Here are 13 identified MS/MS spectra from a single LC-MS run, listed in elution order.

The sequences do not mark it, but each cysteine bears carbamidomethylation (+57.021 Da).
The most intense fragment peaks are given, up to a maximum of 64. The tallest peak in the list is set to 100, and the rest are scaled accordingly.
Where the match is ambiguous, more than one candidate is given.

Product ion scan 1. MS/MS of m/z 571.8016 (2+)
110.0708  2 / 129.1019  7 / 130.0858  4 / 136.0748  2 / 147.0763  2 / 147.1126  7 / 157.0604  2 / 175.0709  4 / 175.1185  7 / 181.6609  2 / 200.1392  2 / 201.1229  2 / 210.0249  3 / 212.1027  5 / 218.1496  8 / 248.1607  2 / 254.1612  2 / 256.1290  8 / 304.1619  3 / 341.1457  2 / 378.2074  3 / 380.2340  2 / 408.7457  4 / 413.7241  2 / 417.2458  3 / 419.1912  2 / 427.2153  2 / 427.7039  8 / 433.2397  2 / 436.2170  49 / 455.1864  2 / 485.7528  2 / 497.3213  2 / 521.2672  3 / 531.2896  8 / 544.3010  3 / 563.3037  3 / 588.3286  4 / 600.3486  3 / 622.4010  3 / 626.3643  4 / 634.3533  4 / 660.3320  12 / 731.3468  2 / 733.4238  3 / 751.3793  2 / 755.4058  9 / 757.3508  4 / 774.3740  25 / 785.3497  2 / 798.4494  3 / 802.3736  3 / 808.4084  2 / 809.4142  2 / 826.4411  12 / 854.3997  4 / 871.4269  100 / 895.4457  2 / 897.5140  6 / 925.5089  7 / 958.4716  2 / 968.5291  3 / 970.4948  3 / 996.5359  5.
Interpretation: RANFVYGSTK
ID confidence: very likely, 90%
PTMs: none
Intensity explained: 8%
Protein match: Decaprenylphosphoryl-2-keto-beta-D-erythro-pentose reductase (dprE2, P9WGS9)
Observed mass: 1141.589 Da
Marked peaks:
| m/z | ion |
|---|---|
| 129.10 | y1-H2O |
| 147.11 | y1 |
| 130.09 | y1-NH3 |
| 588.33 | b5 |
| 248.16 | y2 |
| 895.45 | b8 |
| 808.41 | b7 |
| 136.07 | immonium Y |
| 751.38 | b6 |
Further peaks fit a co-eluting peptide: SSVPNENIER (2+), giving b2 175.07, y1 175.12, y2 304.16, y3 417.25, y4 531.29, y5 660.33, y6 774.37, y7 871.43, y8 970.49

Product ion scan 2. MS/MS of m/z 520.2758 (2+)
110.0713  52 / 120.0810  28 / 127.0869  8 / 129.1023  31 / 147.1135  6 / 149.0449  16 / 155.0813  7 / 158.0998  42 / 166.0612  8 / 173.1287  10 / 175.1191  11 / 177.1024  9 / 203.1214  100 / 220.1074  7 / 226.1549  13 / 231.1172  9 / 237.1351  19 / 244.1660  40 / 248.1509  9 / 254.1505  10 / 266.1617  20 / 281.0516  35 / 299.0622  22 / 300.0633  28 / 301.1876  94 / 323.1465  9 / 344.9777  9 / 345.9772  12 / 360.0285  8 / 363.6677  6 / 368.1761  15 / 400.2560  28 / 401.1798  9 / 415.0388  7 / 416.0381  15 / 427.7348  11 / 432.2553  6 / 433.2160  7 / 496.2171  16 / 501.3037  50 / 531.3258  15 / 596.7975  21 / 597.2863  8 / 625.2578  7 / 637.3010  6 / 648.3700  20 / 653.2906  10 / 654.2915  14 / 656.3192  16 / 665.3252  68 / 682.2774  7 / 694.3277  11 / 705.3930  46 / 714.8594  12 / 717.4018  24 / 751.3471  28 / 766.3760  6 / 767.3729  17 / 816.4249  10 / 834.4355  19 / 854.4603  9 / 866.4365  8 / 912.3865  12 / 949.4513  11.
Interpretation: GQHWVSAVR
ID confidence: very likely, 90%
PTMs: none
Intensity explained: 13%
Protein match: ESX-5 secretion-associated protein EspG5 (espG5, O53943)
Observed mass: 1038.537 Da
Marked peaks:
| m/z | ion |
|---|---|
| 110.07 | immonium H |
| 717.40 | y6 |
| 266.16 | y5²⁺ |
| 531.33 | y5 |
| 427.73 | y7²⁺ |
| 175.12 | y1 |
| 323.15 | b3 |
| 854.46 | y7 |
| 433.22 | b8²⁺ |
| 432.26 | y4 |

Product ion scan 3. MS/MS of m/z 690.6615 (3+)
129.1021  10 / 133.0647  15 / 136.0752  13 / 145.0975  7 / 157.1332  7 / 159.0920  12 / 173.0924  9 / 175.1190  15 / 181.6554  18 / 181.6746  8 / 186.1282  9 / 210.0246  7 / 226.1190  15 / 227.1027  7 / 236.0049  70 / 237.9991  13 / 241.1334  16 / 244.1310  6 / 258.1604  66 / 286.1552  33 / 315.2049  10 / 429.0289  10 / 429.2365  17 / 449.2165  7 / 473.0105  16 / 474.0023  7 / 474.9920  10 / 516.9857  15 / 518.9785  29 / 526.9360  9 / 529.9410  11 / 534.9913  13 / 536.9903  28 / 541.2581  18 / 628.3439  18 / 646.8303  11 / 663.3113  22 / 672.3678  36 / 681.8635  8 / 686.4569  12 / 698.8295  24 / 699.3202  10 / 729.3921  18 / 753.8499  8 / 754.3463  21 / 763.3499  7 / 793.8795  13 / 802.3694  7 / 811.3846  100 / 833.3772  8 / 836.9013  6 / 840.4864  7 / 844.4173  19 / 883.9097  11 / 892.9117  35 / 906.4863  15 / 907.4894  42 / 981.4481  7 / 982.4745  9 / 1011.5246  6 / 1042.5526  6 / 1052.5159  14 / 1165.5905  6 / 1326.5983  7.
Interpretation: WVYPQAGTDAHDTPAVADR
ID confidence: near certain, 99%
PTMs: none
Intensity explained: 44%
Protein match: Conserved protein (Rv1867, P95148)
Observed mass: 2068.963 Da
Marked peaks:
| m/z | ion |
|---|---|
| 811.38 | y16²⁺ |
| 258.16 | a2 |
| 892.91 | y17²⁺ |
| 286.16 | b2 |
| 698.83 | y14²⁺ |
| 663.31 | y13²⁺ |
| 754.35 | y15-NH3²⁺ |
| 844.42 | y8 |
| 729.39 | y7 |
| 541.26 | y16³⁺ |
| 628.34 | y6 |
| 175.12 | y1 |
| 226.12 | internal PQ |
| 1052.52 | y10 |
| 136.08 | immonium Y |
| 159.09 | immonium W |
| 883.91 | y17-H2O²⁺ |
| 753.85 | y15-H2O²⁺ |
| 802.37 | y16-H2O²⁺ |
| 449.22 | b3 |

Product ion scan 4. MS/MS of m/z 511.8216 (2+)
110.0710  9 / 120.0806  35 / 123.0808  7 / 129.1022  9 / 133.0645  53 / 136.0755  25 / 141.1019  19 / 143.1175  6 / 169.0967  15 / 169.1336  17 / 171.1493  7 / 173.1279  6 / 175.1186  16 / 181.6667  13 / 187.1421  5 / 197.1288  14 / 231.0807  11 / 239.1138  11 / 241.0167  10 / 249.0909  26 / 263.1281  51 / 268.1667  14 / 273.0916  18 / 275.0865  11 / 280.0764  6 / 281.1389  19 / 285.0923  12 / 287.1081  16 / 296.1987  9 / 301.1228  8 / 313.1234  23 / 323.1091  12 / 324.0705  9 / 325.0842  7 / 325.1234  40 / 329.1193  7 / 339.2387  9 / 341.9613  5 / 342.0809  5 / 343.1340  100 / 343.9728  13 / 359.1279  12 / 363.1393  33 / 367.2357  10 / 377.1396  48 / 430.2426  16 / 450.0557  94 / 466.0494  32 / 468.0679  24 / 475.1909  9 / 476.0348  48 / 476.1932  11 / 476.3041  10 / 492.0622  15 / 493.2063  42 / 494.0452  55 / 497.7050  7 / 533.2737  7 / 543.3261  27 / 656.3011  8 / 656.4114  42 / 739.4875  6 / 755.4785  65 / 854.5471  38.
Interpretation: APVVLLTGPR
ID confidence: near certain, 99%
PTMs: none
Intensity explained: 20%
Protein match: Uncharacterized protein Rv2008c (Rv2008c, P9WLM9)
Observed mass: 1021.629 Da
Marked peaks:
| m/z | ion |
|---|---|
| 755.48 | y7 |
| 656.41 | y6 |
| 854.55 | y8 |
| 543.33 | y5 |
| 141.10 | a2 |
| 175.12 | y1 |
| 430.24 | y4 |
| 169.10 | b2 |
| 268.17 | b3 |
| 367.24 | b4 |
| 476.30 | y9²⁺ |
| 339.24 | a4 |

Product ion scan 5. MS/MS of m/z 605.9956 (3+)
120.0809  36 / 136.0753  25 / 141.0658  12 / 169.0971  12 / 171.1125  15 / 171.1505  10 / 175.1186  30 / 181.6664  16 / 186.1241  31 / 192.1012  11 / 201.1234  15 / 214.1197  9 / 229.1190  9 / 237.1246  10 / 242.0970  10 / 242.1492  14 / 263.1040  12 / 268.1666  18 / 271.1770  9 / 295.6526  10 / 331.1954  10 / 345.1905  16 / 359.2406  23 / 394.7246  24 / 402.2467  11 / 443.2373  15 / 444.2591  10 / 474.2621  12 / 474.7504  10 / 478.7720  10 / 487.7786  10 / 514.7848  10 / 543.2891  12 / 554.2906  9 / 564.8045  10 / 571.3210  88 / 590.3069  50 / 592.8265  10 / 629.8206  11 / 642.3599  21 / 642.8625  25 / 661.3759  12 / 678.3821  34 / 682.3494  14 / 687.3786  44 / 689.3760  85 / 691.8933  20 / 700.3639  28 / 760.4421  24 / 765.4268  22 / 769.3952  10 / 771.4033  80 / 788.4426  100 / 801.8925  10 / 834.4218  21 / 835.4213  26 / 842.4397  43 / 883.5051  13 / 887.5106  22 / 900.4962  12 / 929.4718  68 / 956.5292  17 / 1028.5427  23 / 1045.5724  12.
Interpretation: RGTQFVVVSAAEPDALR
ID confidence: near certain, 99%
PTMs: none
Intensity explained: 62%
Protein match: ATPase BagB (bagB, I6Y498)
Observed mass: 1814.965 Da
Marked peaks:
| m/z | ion |
|---|---|
| 788.44 | b7 |
| 571.32 | y5 |
| 689.38 | b6 |
| 771.40 | y7 |
| 929.47 | y9 |
| 590.31 | b5 |
| 687.38 | y13²⁺ |
| 842.44 | y8 |
| 120.08 | immonium F |
| 175.12 | y1 |
| 700.36 | y6 |
| 394.72 | b7²⁺ |
| 1028.54 | y10 |
| 359.24 | y3 |
| 887.51 | b8 |
| 956.53 | b9-H2O |
| 345.19 | b6²⁺ |
| 443.24 | b4 |
| 682.35 | y6-H2O |
| 1045.57 | b10 |
| 661.38 | a6 |
| 444.26 | b8²⁺ |
| 478.77 | b9-H2O²⁺ |
| 295.65 | b5²⁺ |
| 487.78 | b9²⁺ |
| 514.78 | b10-NH3²⁺ |
| 554.29 | y5-NH3 |
| 271.18 | y2-NH3 |

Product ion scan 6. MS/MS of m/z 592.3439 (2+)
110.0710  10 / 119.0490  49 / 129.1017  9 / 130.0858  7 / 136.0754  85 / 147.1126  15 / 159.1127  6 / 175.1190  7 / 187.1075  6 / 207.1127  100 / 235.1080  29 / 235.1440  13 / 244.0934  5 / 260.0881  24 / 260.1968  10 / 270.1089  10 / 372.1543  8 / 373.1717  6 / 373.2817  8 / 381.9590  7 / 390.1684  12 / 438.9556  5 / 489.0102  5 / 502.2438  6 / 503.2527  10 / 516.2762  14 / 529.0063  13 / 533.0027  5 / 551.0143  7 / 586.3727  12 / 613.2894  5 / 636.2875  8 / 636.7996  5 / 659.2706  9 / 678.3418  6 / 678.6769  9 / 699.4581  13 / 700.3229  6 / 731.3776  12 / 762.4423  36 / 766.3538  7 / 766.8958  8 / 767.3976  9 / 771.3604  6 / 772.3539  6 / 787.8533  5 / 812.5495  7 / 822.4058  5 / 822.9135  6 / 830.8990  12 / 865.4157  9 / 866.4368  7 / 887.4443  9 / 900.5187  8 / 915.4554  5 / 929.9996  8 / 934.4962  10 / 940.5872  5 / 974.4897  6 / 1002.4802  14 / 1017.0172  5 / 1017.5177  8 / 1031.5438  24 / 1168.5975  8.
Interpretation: DQQLLGAIAVR
ID confidence: very likely, 90%
PTMs: none
Intensity explained: 7%
Protein match: Probable cation-transporting ATPase G (ctpG, P9WPS7)
Observed mass: 1182.673 Da
Marked peaks:
| m/z | ion |
|---|---|
| 699.46 | y7 |
| 586.37 | y6 |
| 372.15 | b3 |
| 812.55 | y8 |
| 175.12 | y1 |
| 244.09 | b2 |
| 940.59 | y9 |
Further peaks fit a co-eluting peptide: AYVSGDLQAHGVHPGDPYELLK (4+), giving y1 147.11, b2 235.11, y2 260.20, y3 373.28, y6 762.44, y8 934.50, y9 1031.54

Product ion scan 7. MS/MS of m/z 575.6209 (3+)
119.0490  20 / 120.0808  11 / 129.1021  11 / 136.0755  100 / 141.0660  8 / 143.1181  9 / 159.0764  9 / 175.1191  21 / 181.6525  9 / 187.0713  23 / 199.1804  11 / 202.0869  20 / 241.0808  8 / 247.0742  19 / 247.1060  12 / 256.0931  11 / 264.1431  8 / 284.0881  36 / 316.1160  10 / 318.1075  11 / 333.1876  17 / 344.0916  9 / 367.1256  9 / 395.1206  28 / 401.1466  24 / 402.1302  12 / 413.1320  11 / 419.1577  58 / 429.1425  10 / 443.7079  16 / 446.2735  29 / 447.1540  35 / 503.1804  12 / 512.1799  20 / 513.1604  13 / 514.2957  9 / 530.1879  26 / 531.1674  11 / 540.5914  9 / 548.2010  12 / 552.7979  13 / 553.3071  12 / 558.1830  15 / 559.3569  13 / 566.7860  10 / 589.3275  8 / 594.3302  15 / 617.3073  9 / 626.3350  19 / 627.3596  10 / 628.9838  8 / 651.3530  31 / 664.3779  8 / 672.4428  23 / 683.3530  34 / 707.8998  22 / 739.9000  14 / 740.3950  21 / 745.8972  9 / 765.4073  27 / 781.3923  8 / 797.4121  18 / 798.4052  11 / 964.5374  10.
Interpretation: MDLNFSM[Oxidation]VTRPIER
ID confidence: very likely, 90%
PTMs: oxidation on M7
Intensity explained: 25%
Observed mass: 1723.841 Da
Marked peaks:
| m/z | ion |
|---|---|
| 683.35 | y11²⁺ |
| 651.35 | y11-CH4SO²⁺ |
| 765.41 | y13-CH4SO²⁺ |
| 707.90 | y12-CH4SO²⁺ |
| 740.40 | y12²⁺+i |
| 175.12 | y1 |
| 247.07 | b2 |
| 626.34 | y10²⁺ |
| 797.41 | y13²⁺ |
| 594.33 | y10-CH4SO²⁺ |
| 739.90 | y12²⁺ |
| 552.80 | y9²⁺ |
| 120.08 | immonium F |
| 514.30 | y4 |

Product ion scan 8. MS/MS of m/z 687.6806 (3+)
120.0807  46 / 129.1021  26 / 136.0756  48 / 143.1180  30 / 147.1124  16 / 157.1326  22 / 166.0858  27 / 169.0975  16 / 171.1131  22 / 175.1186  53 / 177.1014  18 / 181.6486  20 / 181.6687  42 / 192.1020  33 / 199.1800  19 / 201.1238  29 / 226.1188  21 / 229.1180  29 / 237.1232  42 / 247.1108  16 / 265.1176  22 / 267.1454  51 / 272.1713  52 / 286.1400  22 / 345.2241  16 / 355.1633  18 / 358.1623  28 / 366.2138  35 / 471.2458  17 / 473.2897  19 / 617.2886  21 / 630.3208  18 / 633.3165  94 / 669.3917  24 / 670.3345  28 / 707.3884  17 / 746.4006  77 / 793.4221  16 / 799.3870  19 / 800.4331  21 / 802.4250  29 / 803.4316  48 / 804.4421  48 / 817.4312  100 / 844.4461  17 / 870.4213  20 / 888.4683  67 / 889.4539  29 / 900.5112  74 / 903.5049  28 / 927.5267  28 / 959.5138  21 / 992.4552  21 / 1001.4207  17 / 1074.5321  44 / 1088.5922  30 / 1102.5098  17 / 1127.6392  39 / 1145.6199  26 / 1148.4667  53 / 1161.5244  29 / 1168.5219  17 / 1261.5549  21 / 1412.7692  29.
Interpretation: VATIDTSEAVDAAALCQAVR
ID confidence: near certain, 99%
PTMs: only the fixed ones
Intensity explained: 32%
Protein match: Copper-exporting P-type ATPase (ctpA, P9WPU1)
Observed mass: 2060.020 Da
Marked peaks:
| m/z | ion |
|---|---|
| 817.43 | y7 |
| 633.32 | y5 |
| 746.40 | y6 |
| 888.47 | y8 |
| 175.12 | y1 |
| 1074.53 | y10 |
| 143.12 | a2 |
| 670.33 | b7-H2O |
| 171.11 | b2 |
| 286.14 | internal AVD |
| 959.51 | y9 |
| 870.42 | b9-H2O |
| 473.29 | y4 |
| 799.39 | b8-H2O |
| 1102.51 | b11 |
| 345.22 | y3 |

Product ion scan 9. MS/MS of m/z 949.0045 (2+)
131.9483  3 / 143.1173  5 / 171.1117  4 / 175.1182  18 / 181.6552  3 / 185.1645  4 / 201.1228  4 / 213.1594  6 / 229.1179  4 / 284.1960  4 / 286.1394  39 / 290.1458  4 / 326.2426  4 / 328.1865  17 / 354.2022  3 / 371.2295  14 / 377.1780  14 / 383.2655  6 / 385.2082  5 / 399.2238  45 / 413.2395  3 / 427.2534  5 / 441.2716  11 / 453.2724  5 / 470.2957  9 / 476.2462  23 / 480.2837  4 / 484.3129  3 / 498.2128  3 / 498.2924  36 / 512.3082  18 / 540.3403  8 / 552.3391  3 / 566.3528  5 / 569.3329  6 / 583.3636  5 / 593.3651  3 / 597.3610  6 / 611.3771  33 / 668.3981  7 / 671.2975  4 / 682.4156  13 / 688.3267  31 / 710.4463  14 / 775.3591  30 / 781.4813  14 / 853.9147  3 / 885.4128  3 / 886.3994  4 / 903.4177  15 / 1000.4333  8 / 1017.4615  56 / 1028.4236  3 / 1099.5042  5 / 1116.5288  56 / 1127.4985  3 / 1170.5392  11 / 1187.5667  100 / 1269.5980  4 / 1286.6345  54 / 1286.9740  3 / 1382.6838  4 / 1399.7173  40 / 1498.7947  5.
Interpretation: AVDLVLVAVNQSPDVSDR
ID confidence: near certain, 99%
PTMs: none
Intensity explained: 87%
Protein match: Putative lipoprotein LpqE (lpqE, P9WK63)
Observed mass: 1895.994 Da
Marked peaks:
| m/z | ion |
|---|---|
| 1187.57 | y11 |
| 1017.46 | y9 |
| 1116.53 | y10 |
| 1286.63 | y12 |
| 399.22 | b4 |
| 1399.72 | y13 |
| 286.14 | b3 |
| 498.29 | b5 |
| 611.38 | b6 |
| 688.33 | y6 |
| 775.36 | y7 |
| 476.25 | y4 |
| 175.12 | y1 |
| 328.19 | internal VDL |
| 903.42 | y8 |
| 710.45 | b7 |
| 377.18 | y3 |
| 371.23 | a4 |
| 781.48 | b8 |
| 441.27 | internal DLVL |
| 1170.54 | y11-NH3 |
| 470.30 | a5 |
| 1000.43 | y9-NH3 |
| 213.16 | internal LV |
| 383.27 | internal VLVA |
| 143.12 | a2 |
| 1099.50 | y10-NH3 |
| 1498.79 | y14 |
| 427.25 | internal VDLV |
| 284.20 | internal LVA |
| 480.28 | b5-H2O |
| 185.16 | internal LV-CO |
| 326.24 | internal LVL |
| 229.12 | internal DL |
| 290.15 | y2 |
| 1382.68 | y13-NH3 |
| 1269.60 | y12-NH3 |
| 671.30 | y6-NH3 |
| 171.11 | b2 |
| 201.12 | internal DL-CO |
| 885.41 | y8-H2O |
| 593.37 | b6-H2O |

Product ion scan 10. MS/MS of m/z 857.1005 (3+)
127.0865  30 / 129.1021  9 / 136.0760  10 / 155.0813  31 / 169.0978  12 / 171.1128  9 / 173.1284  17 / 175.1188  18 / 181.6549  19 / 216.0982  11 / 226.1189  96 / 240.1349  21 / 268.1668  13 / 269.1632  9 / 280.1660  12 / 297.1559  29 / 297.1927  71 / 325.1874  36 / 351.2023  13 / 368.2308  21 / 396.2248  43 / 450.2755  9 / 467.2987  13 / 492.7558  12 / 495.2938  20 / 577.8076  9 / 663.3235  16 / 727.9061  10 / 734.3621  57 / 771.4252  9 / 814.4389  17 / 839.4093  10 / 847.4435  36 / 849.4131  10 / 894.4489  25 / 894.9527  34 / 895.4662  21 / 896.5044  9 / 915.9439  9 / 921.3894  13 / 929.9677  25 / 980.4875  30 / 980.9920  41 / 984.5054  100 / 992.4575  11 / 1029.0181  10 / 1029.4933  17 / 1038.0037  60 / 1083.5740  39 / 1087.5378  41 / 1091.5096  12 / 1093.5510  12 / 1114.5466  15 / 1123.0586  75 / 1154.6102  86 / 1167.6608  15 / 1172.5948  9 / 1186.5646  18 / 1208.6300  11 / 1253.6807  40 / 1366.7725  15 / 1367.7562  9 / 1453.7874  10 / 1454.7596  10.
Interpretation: GPAVAVDTACSSSLVAVHLACQSLR
ID confidence: near certain, 99%
PTMs: only the fixed ones
Intensity explained: 78%
Protein match: Phenolphthiocerol/phthiocerol polyketide synthase subunit B (ppsB, P9WQE5)
Observed mass: 2568.280 Da
Marked peaks:
| m/z | ion |
|---|---|
| 984.51 | y8 |
| 226.12 | b3 |
| 1154.61 | y10 |
| 1123.06 | y21²⁺ |
| 297.19 | a4 |
| 1038.00 | y19²⁺ |
| 734.36 | y6 |
| 396.22 | b5 |
| 980.99 | y18²⁺+i |
| 1087.54 | y20²⁺ |
| 1253.68 | y11 |
| 1083.57 | y9 |
| 325.19 | b4 |
| 847.44 | y7 |
| 894.95 | y16²⁺+i |
| 155.08 | b2 |
| 127.09 | a2 |
| 980.49 | y18²⁺ |
| 894.45 | y16²⁺ |
| 929.97 | y17²⁺ |
| 368.23 | a5 |
| 495.29 | b6 |
| 175.12 | y1 |
| 814.44 | y15²⁺ |
| 1029.49 | y19-NH3²⁺ |
| 663.32 | y5 |
| 1366.77 | y12 |
| 1114.55 | y21-NH3²⁺ |
| 467.30 | a6 |
| 268.17 | internal PAV |
| 169.10 | internal PA |
| 492.76 | y8²⁺ |
| 216.10 | internal QS |
| 1453.79 | y13 |
| 577.81 | y10²⁺ |
| 1172.59 | y22²⁺ |
| 171.11 | internal AV |

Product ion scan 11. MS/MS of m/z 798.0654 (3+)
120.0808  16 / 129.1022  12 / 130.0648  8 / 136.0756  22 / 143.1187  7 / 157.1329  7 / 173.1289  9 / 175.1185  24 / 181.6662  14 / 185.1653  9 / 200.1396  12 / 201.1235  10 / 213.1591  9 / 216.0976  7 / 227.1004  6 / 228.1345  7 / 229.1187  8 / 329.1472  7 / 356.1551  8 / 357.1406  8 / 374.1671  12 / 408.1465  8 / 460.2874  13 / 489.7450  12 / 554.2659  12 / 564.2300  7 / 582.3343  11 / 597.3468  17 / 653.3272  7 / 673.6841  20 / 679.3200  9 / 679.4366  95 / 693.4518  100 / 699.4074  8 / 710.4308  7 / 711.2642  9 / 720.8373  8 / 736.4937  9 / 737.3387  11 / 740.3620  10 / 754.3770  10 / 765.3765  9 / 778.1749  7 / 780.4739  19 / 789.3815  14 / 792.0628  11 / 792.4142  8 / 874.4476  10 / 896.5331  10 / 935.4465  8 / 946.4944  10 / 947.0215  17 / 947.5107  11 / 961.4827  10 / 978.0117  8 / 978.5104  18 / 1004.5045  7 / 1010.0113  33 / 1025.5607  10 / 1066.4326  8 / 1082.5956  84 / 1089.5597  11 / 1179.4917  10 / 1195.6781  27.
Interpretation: QSGTPSSYEM[Oxidation]LIGEVSLHTALR
ID confidence: near certain, 99%
PTMs: oxidation on M10
Intensity explained: 35%
Protein match: Probable chromosome partitioning protein ParA (parA, Q1LVD4)
Observed mass: 2391.174 Da
Marked peaks:
| m/z | ion |
|---|---|
| 1082.60 | y10 |
| 1010.01 | y18²⁺ |
| 1195.68 | y11 |
| 175.12 | y1 |
| 136.08 | immonium Y |
| 597.35 | y5 |
| 460.29 | y4 |
| 374.17 | b4 |
| 792.06 | parent-H2O³⁺ |
| 1179.49 | b11-H2O |
| 896.53 | y8 |
| 874.45 | y15²⁺ |
| 961.48 | y17²⁺ |
| 711.26 | internal PSSYEM[Oxidation] |
| 356.16 | b4-H2O |
| 357.14 | b4-NH3 |
| 978.01 | y18-CH4SO²⁺ |
| 564.23 | internal PSSYE |
| 216.10 | b2 |
| 710.43 | y6 |

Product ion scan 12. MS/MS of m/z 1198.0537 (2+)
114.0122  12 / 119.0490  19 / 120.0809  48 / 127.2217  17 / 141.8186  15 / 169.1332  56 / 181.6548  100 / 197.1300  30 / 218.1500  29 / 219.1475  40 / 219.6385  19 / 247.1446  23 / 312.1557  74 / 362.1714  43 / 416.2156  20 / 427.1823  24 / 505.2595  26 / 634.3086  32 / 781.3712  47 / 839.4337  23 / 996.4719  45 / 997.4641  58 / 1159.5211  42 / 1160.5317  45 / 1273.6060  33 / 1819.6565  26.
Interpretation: FVDPVDGETYLYSQFETADAK
ID confidence: very likely, 90%
PTMs: none
Intensity explained: 55%
Protein match: Aminopeptidase N (pepN, L7N655)
Observed mass: 2394.093 Da
Marked peaks:
| m/z | ion |
|---|---|
| 312.16 | internal VDP |
| 120.08 | immonium F |
| 781.37 | y7 |
| 1160.53 | y10+i |
| 996.47 | y9 |
| 362.17 | b3 |
| 1159.52 | y10 |
| 219.15 | a2 |
| 634.31 | y6 |
| 218.15 | y2 |
| 505.26 | y5 |
| 427.18 | internal DPVD |
| 247.14 | b2 |

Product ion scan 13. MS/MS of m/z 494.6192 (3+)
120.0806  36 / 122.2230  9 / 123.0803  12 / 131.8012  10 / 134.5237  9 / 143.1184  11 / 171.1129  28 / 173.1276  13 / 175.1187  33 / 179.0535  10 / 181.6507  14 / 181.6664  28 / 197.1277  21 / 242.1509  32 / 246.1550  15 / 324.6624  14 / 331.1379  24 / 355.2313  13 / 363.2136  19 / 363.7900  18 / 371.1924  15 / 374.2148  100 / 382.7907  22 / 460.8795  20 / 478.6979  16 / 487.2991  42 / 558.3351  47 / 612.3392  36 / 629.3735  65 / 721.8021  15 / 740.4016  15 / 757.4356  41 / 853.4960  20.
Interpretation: VAALQEIQAAIGAAR
ID confidence: near certain, 99%
PTMs: none
Intensity explained: 62%
Protein match: UPF0182 protein Rv3193c (Rv3193c, P9WFL3)
Observed mass: 1480.836 Da
Marked peaks:
| m/z | ion |
|---|---|
| 374.21 | y4 |
| 629.37 | y7 |
| 558.34 | y6 |
| 487.30 | y5 |
| 757.44 | y8 |
| 612.34 | b6 |
| 175.12 | y1 |
| 242.15 | b3 |
| 171.11 | b2 |
| 853.50 | y9-NH3 |
| 740.40 | y8-NH3 |
| 371.19 | internal LQE |
| 246.16 | y2 |
| 355.23 | b4 |
| 143.12 | a2 |

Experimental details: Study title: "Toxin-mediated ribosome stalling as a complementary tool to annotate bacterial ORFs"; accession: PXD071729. Origin (species): Mycobacterium tuberculosis H37Rv. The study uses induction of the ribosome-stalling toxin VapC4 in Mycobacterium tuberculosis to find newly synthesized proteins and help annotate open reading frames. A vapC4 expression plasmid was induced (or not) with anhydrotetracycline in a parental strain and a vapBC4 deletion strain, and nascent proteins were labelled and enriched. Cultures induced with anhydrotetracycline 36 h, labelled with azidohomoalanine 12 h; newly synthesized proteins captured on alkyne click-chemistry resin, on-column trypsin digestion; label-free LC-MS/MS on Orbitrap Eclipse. Peptides were produced with trypsin as the protease. For these measurements the instrument was Orbitrap Eclipse.